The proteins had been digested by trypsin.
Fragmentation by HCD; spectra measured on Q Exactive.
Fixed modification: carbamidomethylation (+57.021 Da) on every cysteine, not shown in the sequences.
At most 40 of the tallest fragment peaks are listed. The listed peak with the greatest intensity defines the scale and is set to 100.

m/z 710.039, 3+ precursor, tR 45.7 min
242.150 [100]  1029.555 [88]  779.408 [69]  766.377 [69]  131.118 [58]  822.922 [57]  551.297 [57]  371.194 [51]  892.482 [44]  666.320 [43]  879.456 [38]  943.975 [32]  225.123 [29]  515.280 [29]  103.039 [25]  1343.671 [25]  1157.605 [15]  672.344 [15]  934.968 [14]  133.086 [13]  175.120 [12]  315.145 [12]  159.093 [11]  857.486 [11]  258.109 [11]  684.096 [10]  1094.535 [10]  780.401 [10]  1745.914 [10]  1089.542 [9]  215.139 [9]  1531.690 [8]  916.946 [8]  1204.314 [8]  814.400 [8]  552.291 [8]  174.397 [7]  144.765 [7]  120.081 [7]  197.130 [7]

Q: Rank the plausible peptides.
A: {"LQEILGMWQHLIDAAAYR": "firm"}

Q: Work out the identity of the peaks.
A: y1 = 175.12, y5 = 551.30, y6 = 666.32, y7 = 779.41, y8 = 892.48, y9 = 1029.56, y9++ = 515.28, y10 = 1157.61, y11 = 1343.67, y11++ = 672.34, y13++ = 766.38, y14++ = 822.92, y15++ = 879.46, y16++ = 943.98, b2 = 242.15, b3 = 371.19, y14-NH3++ = 814.40, y16-H2O++ = 934.97, b2-NH3 = 225.12, b13-H2O++ = 780.40, internal QE = 258.11, internal WQ = 315.15, immonium W = 159.09

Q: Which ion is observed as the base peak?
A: It is b2 at m/z 242.150: the first 2 residues (LQ), charge 1+.

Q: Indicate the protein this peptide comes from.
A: Spectrin beta chain (ANN_12078, A0ABQ8T6V6), residues 756 to 773.

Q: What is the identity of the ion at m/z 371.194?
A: Assignment for m/z 371.194: b3, i.e. the first 3 residues (LQE), charge 1+.

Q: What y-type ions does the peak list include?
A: y1, y5, y6, y7, y8, y9, y10, y11, y13, y14, y15 and y16.